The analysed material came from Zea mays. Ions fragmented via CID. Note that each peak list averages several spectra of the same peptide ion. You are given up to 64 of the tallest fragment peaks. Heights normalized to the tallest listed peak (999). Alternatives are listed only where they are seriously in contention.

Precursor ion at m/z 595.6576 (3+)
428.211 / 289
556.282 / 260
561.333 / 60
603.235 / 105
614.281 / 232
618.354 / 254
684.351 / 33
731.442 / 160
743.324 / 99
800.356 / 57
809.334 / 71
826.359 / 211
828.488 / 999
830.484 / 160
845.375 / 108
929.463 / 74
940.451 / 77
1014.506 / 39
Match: DIQAWETIPLGPFLGK (fairly confident)
Modifications: none; Elemental formula: C85H129N19O23; Calculated mass: 1783.9509 Da; Matched intensity: 72%; Residues whose order the peaks leave open: D1-A4, T7-I8, P12-K16
Peak identities:
b4 428.211
y5 561.333
b5 614.281
y6 618.354
y7 731.442
b6 743.324
b7-H2O 826.359
y8 828.488
b8-NH3 940.451